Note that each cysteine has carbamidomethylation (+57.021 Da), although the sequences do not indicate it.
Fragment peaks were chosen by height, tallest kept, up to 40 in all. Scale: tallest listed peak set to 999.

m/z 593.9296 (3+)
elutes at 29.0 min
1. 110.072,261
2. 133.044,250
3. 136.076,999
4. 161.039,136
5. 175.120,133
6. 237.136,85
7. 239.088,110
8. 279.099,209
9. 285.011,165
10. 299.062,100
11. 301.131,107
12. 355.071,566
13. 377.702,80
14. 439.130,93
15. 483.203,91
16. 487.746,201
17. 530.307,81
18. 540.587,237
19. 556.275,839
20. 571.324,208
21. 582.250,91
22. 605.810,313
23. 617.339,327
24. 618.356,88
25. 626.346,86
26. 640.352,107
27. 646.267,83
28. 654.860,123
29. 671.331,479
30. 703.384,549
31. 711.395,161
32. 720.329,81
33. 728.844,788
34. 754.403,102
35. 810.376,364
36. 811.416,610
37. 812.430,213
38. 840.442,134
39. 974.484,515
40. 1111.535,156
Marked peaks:
H immonium: 110.072
a1: 133.044
Y immonium: 136.076
y1: 175.120
int VH: 237.136
int YD: 279.099
int HY: 301.131
y6++: 377.702
b3: 439.130
int DMVH: 483.203
y8++: 487.746
y4: 530.307
y13+++: 540.587
y9++: 556.275
y10++: 605.810
y5: 617.339
y11++: 671.331
y12-NH3++: 720.329
y12++: 728.844
y6: 754.403
y13++: 810.376
y7: 811.416
y8: 974.484
y9: 1111.535
Possible peptides:
1) CYDMVHYGHSNQLR [confident]
Mods: only the fixed ones | Calculated mass: 1778.7617 Da | Residues whose order the peaks leave open: N11-L13

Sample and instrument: The sample originates from Homo sapiens. Fragmentation technique: HCD.